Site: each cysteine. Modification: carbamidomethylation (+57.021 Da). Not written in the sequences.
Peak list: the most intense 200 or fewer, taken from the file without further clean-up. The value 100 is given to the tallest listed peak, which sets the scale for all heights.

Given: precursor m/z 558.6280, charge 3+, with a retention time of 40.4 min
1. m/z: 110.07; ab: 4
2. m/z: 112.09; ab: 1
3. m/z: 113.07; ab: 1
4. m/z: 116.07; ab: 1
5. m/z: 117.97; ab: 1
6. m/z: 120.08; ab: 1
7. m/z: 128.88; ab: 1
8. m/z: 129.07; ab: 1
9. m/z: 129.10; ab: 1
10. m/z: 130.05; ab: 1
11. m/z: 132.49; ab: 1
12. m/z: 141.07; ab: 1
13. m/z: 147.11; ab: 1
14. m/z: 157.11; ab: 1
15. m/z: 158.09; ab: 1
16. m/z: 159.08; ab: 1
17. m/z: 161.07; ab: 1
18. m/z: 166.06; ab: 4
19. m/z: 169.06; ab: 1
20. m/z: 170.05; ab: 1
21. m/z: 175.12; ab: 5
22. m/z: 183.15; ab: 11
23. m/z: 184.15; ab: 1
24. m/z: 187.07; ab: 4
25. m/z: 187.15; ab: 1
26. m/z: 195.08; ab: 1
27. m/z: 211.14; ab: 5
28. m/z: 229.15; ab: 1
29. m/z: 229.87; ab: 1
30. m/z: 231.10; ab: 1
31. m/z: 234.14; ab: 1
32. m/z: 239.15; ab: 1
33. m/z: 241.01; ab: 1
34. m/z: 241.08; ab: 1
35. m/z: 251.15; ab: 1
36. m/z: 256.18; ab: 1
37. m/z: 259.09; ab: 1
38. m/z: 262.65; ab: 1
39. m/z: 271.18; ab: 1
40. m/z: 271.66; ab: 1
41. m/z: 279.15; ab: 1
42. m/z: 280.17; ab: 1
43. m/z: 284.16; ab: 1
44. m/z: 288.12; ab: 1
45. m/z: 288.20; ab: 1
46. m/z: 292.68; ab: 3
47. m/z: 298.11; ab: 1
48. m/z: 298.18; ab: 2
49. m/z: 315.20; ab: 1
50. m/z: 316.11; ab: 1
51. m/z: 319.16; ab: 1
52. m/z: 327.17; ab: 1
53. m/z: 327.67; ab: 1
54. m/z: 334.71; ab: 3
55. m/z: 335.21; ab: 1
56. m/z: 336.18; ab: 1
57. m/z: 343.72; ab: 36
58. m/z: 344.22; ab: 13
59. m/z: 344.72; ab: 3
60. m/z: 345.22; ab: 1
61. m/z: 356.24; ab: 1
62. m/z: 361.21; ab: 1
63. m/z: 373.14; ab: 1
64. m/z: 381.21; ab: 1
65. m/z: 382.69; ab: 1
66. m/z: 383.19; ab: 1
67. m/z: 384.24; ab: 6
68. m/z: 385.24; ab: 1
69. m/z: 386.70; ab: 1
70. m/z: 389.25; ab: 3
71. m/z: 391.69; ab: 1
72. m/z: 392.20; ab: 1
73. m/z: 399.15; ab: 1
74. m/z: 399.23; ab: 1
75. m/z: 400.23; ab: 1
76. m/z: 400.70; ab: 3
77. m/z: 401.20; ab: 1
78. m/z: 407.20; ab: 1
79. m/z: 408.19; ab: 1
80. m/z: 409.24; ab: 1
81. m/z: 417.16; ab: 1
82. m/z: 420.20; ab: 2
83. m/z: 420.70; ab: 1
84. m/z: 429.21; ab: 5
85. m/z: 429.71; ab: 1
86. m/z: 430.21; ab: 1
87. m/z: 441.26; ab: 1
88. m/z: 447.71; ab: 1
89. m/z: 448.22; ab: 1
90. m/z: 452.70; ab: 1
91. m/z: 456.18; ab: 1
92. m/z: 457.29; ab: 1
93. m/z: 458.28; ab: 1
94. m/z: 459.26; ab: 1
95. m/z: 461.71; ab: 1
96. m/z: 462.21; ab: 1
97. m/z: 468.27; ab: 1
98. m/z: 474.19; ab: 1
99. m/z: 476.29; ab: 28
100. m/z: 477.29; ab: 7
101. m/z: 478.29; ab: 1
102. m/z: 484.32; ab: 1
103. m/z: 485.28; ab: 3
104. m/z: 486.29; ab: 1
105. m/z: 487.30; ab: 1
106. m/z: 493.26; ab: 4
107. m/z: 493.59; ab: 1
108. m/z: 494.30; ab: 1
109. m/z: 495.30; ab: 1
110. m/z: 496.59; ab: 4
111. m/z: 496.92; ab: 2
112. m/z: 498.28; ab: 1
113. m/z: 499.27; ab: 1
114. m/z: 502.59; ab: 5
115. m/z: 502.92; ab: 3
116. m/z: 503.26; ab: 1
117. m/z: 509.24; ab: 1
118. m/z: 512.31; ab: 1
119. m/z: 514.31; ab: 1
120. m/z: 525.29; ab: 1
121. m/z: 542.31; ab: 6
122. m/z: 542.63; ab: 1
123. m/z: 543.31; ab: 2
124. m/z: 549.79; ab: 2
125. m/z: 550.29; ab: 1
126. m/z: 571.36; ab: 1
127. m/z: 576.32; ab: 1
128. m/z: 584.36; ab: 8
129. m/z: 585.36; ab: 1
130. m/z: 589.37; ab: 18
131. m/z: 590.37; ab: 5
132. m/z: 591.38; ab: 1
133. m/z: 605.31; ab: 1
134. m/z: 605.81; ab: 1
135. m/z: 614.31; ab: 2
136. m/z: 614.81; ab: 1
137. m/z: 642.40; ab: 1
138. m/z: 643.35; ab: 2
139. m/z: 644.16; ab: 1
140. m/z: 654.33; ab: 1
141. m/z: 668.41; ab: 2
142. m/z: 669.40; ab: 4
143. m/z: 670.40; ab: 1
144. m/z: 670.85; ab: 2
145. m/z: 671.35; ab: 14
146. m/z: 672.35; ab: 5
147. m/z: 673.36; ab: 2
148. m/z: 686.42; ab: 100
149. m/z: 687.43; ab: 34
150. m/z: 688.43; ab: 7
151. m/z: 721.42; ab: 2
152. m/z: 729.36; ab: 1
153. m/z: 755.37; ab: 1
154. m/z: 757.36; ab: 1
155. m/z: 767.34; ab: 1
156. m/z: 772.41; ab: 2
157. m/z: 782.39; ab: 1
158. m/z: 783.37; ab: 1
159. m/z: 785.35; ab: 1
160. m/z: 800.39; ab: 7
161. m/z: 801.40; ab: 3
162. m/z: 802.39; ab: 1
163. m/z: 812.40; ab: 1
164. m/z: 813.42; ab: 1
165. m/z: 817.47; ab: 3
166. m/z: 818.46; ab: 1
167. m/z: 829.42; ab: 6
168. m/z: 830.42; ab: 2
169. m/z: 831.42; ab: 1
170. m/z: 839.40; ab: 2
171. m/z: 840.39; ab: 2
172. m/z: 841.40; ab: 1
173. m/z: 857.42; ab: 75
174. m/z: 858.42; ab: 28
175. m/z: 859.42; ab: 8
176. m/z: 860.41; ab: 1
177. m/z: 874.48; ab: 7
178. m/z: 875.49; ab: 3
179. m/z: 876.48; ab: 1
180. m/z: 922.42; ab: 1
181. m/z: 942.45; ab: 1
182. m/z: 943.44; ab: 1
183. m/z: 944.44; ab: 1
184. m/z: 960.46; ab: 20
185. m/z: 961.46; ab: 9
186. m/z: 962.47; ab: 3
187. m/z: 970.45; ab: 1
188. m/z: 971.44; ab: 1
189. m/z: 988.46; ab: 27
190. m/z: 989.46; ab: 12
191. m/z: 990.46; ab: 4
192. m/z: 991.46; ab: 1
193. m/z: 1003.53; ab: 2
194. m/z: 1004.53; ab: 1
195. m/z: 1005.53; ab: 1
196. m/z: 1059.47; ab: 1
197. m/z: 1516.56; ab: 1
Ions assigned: 112.09 imm(R-NH3) | 141.07 internal TG-H2O | 157.11 y_1-H2O | 158.09 y_1-NH3 | 159.08 internal TG | 169.06 internal GE-H2O | 175.12 y_1 | 183.15 internal PL-CO | 184.15 internal PL-CO M+1 | 187.07 internal GE | 211.14 internal PL | 231.10 internal EE-CO | 234.14 b_4-H2O^2+ | 239.15 b_2-NH3 | 241.08 internal EE-H2O | 256.18 b_2 | 259.09 internal EE | 262.65 b_5-H2O^2+ | 271.18 y_2-NH3 | 271.66 b_5^2+ | 280.17 internal PLS-H2O | 288.12 internal TGE | 288.20 y_2 | 298.11 internal GEE-H2O | 298.18 internal PLS | 316.11 internal GEE | 327.17 b_6-H2O^2+ | 327.67 b_6-H2O^2+ M+1 | 334.71 y_6-H2O^2+ | 335.21 y_6-H2O^2+ M+1 | 336.18 b_6^2+ | 343.72 y_6^2+ | 344.22 y_6^2+ M+1 | 344.72 y_6^2+ M+2 | 345.22 y_6^2+ M+3 | 356.24 a_3 | 373.14 internal GEEG | 384.24 b_3 | 385.24 b_3 M+1 | 389.25 y_3 | 391.69 b_7-H2O^2+ | 392.20 b_7-H2O^2+ M+1 | 399.23 internal PLST | 400.23 internal PLST M+1 | 400.70 b_7^2+ | 401.20 b_7^2+ M+1 | 409.24 y_7^2+ | 417.16 internal TGEE | 420.20 b_8-H2O^2+ | 420.70 b_8-H2O^2+ M+1 | 429.21 b_8^2+ | 429.71 b_8^2+ M+1 | 430.21 b_8^2+ M+2 | 457.29 a_4 | 458.28 y_4-H2O | 459.26 y_4-NH3 | 476.29 y_4 | 477.29 y_4 M+1 | 478.29 y_4 M+2 | 485.28 b_4 | 486.29 b_4 M+1 | 493.26 y_9-H2O^2+ | 514.31 a_5 | 525.29 b_5-NH3 | 542.31 b_5 | 543.31 b_5 M+1 | 571.36 y_5-H2O | 589.37 y_5 | 590.37 y_5 M+1 | 591.38 y_5 M+2 | 654.33 b_6-NH3 | 668.41 y_6-H2O | 669.40 y_6-NH3 | 670.40 y_6-NH3 M+1 | 671.35 b_6 | 672.35 b_6 M+1 | 673.36 b_6 M+2 | 686.42 y_6 | 687.43 y_6 M+1 | 688.43 y_6 M+2 | 782.39 b_7-H2O | 783.37 b_7-NH3 | 800.39 b_7 | 801.40 b_7 M+1 | 817.47 y_7 | 818.46 y_7 M+1 | 829.42 a_8 | 830.42 a_8 M+1 | 839.40 b_8-H2O | 840.39 b_8-NH3 | 841.40 b_8-NH3 M+1 | 857.42 b_8 | 858.42 b_8 M+1 | 859.42 b_8 M+2 | 874.48 y_8 | 875.49 y_8 M+1 | 960.46 a_9 | 961.46 a_9 M+1 | 962.47 a_9 M+2 | 970.45 b_9-H2O | 971.44 b_9-NH3 | 988.46 b_9 | 989.46 b_9 M+1 | 990.46 b_9 M+2 | 991.46 b_9 M+3 | 1003.53 y_9 | 1004.53 y_9 M+1 | 1005.53 y_9 M+2
Putative peptide: RVQTGEEGMPLSTIR
Match confidence: secure
Elemental formula: C69H120N22O24S | Mass error: +3.3 ppm | Share of listed intensity explained: 88% | Bonds covered: 13 of 14 | Protein: Cyclin-dependent kinase 6 (CDK6, Q00534) | Residues: 46-60 | Protein's organism: Homo sapiens | Residues whose order the peaks leave open: R1-V2

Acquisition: Sampled organism(s): Homo sapiens. The fragmentation method was HCD.